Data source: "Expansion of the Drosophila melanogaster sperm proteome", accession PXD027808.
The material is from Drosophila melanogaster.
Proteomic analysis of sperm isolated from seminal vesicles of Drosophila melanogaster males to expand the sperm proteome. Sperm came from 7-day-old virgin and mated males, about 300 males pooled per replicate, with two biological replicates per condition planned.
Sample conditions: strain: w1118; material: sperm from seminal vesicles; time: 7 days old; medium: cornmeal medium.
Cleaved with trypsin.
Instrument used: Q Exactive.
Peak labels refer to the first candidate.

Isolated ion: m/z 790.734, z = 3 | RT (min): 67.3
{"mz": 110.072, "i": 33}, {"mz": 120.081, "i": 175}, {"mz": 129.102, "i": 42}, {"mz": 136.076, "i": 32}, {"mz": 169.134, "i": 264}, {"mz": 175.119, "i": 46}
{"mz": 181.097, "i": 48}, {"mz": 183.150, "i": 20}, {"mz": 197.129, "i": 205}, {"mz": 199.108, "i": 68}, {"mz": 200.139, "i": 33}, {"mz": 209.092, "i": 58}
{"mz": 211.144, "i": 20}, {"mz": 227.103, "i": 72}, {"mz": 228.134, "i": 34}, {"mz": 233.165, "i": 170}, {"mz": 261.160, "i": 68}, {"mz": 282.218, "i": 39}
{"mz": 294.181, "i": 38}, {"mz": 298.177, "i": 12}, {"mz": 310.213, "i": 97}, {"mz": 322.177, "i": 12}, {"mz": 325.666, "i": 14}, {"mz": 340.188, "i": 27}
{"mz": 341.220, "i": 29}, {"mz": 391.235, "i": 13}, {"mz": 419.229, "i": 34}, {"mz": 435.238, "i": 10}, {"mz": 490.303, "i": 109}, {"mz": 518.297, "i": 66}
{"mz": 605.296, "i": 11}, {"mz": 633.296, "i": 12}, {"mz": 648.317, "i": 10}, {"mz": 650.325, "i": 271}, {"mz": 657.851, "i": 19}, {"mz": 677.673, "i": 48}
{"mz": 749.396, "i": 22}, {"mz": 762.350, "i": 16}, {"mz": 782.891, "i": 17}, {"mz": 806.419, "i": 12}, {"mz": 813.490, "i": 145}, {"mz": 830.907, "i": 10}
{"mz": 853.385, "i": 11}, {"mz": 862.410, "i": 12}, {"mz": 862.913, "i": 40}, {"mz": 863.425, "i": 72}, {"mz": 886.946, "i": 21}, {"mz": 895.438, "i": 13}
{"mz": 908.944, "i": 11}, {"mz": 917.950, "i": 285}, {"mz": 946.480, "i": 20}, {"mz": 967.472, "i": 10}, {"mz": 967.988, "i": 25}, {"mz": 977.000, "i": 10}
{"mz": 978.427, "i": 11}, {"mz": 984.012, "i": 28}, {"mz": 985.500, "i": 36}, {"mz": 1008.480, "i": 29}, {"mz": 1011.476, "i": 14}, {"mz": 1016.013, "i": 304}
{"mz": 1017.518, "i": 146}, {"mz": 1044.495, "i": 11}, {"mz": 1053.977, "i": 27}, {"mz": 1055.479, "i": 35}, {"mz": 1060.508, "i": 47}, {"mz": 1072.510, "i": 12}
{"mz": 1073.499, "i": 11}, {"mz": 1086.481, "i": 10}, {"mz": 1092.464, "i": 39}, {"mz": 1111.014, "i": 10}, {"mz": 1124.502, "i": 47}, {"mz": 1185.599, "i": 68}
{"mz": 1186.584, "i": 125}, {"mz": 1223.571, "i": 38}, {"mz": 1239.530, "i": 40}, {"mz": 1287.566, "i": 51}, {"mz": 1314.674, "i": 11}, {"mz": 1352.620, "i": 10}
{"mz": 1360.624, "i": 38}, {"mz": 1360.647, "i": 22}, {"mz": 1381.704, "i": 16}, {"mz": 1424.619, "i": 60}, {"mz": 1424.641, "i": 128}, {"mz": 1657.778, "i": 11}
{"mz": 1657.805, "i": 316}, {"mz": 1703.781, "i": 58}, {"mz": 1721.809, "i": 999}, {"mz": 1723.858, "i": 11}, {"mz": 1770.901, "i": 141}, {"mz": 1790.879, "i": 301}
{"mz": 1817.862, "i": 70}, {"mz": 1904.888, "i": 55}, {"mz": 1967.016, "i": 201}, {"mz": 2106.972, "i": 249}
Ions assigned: 110.072 imm. H, 136.076 imm. Y, 169.134 internal PV-28, 175.119 y1, 183.150 internal PI-28, 197.129 internal PV, 199.108 a2, 209.092 b2-18, 211.144 internal PI, 227.103 b2, 298.177 internal PTV, 310.213 internal IPV, 322.177 b3-18, 325.666 y5^2+, 340.188 b3, 419.229 b4-18, 435.238 internal PTVH, 518.297 b5-18, 633.296 y5-17, 650.325 y5, 677.673 y18^3+, 749.396 y6, 762.350 y13^2+, 782.891 b14^2+, 806.419 y7, 908.944 y16-18^2+, 917.950 y16^2+, 946.480 y9-64, 967.472 y17^2+, 984.012 y18-64^2+, 1016.013 y18^2+, 1124.502 y10, 1185.599 parent^2+, 1287.566 y11, 1360.647 y12-64, 1424.641 y12, 1657.805 y15-64, 1703.781 y15-18, 1721.809 y15, 1770.901 y16-64, 1817.862 y16-17, 1967.016 y18-64
Matches:
  EPIPVLPTVHYNM(ox)GGVPTNYR: very strong
Monoisotopic mass: 2369.1838 Da; Explained intensity: 62%; Species: Drosophila melanogaster; Order not shown by the fragments: E1-P2, P7-T8, N12-G14, P17-Y20